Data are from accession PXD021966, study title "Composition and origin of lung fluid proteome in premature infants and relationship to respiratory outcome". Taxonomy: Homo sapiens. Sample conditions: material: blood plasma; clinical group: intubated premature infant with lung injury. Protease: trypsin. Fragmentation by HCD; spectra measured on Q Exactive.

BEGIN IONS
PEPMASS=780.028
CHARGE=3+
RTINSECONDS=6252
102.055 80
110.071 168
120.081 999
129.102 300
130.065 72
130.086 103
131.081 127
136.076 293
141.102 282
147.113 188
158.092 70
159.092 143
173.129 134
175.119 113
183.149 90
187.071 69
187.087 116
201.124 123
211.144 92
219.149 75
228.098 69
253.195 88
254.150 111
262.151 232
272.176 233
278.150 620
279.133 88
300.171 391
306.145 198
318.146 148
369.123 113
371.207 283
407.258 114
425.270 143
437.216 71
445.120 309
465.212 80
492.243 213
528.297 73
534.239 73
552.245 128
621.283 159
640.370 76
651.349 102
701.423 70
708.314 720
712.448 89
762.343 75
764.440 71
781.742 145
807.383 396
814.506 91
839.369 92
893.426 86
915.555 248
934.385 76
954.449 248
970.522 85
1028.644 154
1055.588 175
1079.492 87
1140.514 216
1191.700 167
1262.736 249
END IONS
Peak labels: {"175.119": "y1 +R", "262.151": "y2 +S", "492.243": "y4 +TE", "621.283": "y5 +E", "708.314": "y6 +S", "807.383": "y7 +V", "1140.514": "y10 +GEF", "306.145": "b2 +(cam)-TF", "158.092": "y1-17", "839.369": "b7-18", "131.081": "a1", "278.150": "a2", "318.146": "internal FP(ox)G", "465.212": "internal FP(ox)GF", "552.245": "internal P(ox)GFFS", "102.055": "imm E", "120.081": "imm F"}
Candidate: (cam)-TFP(ox)GFFSPMLGEFVSETESR (confidence 0.30); (cam)-TFPGFFSPM(ox)LGEFVSETESR (confidence 0.05)
The site of the modification is ambiguous.